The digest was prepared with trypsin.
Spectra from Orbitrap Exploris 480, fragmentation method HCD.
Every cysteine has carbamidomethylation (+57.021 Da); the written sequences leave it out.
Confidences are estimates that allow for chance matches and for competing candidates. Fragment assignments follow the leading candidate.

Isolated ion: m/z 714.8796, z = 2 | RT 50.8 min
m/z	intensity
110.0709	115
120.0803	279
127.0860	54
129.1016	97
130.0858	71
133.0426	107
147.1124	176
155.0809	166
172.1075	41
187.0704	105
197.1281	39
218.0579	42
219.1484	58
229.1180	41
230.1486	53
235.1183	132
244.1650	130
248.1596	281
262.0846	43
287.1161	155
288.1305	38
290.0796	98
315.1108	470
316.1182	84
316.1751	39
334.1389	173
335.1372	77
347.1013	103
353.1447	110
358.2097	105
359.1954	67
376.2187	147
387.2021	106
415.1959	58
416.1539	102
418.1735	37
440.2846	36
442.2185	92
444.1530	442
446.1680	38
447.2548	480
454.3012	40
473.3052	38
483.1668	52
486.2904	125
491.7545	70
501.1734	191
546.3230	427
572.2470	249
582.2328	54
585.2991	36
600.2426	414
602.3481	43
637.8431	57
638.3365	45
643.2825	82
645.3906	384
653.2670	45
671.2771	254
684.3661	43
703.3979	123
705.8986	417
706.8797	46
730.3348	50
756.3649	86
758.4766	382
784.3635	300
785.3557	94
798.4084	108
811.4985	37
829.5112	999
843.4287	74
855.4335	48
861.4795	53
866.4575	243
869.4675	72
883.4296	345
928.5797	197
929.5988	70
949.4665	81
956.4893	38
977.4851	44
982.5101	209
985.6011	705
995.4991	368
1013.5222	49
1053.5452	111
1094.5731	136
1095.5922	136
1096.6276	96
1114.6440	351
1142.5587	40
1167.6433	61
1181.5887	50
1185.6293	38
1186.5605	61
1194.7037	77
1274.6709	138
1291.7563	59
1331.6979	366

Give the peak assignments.
147.11 y1+, 248.16 y2+, 376.22 y3+, 447.25 y4+, 546.32 y5+, 645.39 y6+, 758.48 y7+, 829.51 y8+, 928.58 y9+, 985.60 y10+, 1114.64 y11+, 1274.67 y12+, 637.84 y12++, 1331.70 y13+, 155.08 b2+, 315.11 b3+, 444.15 b4+, 501.17 b5+, 600.24 b6+, 671.28 b7+, 784.36 b8+, 883.43 b9+, 1053.55 b11+, 1181.59 b12+, 129.10 y1-H2O+, 130.09 y1-NH3+, 230.15 y2-H2O+, 358.21 y3-H2O+, 359.20 y3-NH3+, 811.50 y8-H2O+, 1096.63 y11-H2O+, 483.17 b5-H2O+, 582.23 b6-H2O+, 653.27 b7-H2O+, 127.09 a2+, 287.12 a3+, 572.25 a6+, 643.28 a7+, 756.36 a8+, 855.43 a9+, 187.07 internal EG, 218.06 internal GC, 262.08 internal CE-CO, 290.08 internal CE, 347.10 internal GCE, 446.17 internal CEGV, 133.04 immonium C(cam)

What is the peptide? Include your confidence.
1. PGCEGVALVVAQTK (0.99)

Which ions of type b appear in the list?
b2, b3, b4, b5, b6, b7, b8, b9, b11 and b12.